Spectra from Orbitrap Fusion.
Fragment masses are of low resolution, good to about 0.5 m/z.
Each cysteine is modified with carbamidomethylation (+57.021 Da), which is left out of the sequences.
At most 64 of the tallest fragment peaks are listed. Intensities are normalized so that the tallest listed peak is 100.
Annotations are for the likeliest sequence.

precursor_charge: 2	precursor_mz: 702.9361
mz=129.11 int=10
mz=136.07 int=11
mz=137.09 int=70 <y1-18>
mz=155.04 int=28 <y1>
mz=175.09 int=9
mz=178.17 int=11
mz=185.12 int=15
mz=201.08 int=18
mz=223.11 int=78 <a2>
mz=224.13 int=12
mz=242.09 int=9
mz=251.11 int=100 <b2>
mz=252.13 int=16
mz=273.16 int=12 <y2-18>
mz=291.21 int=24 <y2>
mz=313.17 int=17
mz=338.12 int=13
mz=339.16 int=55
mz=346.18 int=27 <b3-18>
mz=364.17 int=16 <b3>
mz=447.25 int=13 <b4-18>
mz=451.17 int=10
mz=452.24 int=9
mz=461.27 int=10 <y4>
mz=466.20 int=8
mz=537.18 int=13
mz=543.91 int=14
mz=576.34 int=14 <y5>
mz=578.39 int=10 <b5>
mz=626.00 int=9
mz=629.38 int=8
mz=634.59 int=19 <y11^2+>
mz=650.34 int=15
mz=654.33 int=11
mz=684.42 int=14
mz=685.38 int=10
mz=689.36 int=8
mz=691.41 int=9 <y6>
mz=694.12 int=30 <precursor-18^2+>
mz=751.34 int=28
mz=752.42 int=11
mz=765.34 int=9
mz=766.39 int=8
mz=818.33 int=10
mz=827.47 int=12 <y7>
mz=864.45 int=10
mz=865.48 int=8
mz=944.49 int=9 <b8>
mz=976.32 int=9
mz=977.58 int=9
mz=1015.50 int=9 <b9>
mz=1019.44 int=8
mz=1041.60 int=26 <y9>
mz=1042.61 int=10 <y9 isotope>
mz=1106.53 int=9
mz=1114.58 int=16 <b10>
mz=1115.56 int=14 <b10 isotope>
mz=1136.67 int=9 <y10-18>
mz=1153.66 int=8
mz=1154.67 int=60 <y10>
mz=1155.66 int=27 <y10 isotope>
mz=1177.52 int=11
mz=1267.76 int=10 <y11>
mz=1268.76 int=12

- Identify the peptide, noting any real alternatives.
  HLLTLK(+8.01)DDAVK(+8.01)K(+8.01) (confidence 0.99)

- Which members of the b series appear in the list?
  b2, b3, b5, b8, b9 and b10.

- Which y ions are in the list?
  y1, y2, y4, y5, y6, y7, y9, y10 and y11.

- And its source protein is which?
  Something about silencing protein 10 (UTP3, Q9NQZ2), residues 324 to 335.

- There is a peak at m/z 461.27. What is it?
  m/z 461.27 is y4: the last 4 residues (AVKK), charge 1+.